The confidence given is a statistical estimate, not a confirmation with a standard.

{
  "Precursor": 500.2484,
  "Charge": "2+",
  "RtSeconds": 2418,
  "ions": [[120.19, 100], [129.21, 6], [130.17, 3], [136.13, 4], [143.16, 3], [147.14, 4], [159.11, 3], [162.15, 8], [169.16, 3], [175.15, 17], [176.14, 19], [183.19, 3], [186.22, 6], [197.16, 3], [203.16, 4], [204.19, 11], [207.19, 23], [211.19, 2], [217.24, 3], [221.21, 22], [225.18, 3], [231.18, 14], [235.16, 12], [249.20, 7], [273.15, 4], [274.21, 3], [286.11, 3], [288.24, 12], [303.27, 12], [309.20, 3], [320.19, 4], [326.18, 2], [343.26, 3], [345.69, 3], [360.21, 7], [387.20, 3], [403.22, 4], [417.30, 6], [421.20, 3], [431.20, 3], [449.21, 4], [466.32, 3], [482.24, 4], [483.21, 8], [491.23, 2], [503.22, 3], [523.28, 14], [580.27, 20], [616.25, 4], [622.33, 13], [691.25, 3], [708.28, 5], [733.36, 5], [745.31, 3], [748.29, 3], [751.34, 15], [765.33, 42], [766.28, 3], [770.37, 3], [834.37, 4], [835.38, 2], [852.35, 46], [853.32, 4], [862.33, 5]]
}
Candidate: FSGQYELR (0.99)
Modified residues: none | Chemical formula: C45H66N12O14 | Precursor error: +0.1 ppm | Matched intensity: 34% | Cleavages seen: 6 of 7 | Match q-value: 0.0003 | Order not shown by the fragments: G3-Q4
Ion assignments: immonium Y (136.13), y1 (175.15), a2 (207.19), b2 (235.16), y2 (288.24), b4-17 (403.22), y3 (417.30), y4 (580.27), y6 (765.33), y6 M+1 (766.28), y7-18 (834.37), y7 (852.35), y7 M+1 (853.32)

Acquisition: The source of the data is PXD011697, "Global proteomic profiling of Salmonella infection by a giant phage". Material from Salmonella phage SPN3US was analysed. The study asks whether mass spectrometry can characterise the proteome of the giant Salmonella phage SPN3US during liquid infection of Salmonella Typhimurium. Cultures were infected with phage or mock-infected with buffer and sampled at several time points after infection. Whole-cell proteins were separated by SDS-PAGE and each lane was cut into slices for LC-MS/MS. Conditions of this sample: material: cells; medium: M9CA medium with glucose. Digestion was done with trypsin. Instrument: Orbitrap Fusion Lumos. Fragment tolerance: 0.5 m/z.